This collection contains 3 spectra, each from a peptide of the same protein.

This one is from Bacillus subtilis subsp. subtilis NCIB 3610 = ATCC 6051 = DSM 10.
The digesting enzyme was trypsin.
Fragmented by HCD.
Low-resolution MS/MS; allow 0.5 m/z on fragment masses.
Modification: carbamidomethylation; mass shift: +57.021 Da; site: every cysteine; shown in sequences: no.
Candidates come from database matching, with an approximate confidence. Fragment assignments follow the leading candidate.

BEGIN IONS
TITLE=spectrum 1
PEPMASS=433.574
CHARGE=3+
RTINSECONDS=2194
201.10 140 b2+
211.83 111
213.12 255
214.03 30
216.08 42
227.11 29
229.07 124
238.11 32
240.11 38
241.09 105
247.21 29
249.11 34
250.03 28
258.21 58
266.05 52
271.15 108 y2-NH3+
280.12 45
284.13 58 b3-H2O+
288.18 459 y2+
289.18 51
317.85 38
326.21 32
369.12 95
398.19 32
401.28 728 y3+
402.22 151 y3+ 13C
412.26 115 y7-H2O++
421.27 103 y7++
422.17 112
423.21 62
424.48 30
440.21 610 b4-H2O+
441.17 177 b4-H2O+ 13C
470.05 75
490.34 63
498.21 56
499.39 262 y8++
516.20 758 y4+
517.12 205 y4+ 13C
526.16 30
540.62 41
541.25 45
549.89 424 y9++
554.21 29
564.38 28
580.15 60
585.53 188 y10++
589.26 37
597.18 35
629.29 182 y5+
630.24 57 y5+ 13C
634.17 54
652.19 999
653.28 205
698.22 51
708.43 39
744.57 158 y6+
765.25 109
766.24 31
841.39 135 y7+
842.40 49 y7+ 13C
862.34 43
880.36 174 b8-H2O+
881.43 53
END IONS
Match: EATRPDLDLLR 99%

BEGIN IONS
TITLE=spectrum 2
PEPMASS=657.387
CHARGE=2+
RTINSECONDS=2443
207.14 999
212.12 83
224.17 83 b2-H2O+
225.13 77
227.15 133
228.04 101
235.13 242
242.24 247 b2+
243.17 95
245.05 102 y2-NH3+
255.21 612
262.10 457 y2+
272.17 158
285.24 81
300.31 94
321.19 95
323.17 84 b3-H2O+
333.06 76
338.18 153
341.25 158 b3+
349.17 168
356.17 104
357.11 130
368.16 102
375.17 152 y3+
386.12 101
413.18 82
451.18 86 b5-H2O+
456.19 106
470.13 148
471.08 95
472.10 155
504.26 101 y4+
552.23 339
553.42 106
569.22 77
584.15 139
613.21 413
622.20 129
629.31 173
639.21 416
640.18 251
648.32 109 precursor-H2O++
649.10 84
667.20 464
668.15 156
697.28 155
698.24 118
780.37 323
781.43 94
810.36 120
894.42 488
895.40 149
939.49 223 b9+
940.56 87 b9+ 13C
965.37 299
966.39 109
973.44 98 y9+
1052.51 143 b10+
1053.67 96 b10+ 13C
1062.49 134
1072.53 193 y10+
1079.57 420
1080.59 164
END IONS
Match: KLVGADLIEIKD 99%

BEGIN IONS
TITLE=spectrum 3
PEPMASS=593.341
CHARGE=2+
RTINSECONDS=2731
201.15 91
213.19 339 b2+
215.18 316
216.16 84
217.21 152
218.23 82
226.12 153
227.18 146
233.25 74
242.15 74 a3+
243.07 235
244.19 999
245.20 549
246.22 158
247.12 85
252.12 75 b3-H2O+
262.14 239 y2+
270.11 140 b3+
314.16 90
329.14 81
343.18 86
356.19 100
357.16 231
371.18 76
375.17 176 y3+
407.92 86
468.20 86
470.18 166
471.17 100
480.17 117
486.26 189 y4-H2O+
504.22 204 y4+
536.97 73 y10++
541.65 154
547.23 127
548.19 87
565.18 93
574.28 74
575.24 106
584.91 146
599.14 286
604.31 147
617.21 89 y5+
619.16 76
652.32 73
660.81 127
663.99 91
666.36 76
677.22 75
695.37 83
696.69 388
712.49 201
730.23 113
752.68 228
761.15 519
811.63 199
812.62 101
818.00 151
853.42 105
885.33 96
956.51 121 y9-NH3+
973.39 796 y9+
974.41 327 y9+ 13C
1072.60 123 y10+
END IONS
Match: LVGADLIEIKD 99%

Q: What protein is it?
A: DNA polymerase III subunit tau (dnaX, P09122).

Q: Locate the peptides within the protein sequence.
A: EATRPDLDLLR (428-438), KLVGADLIEIKD (552-563), LVGADLIEIKD (553-563).

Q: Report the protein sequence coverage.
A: 23 of the 563 residues, or 4%.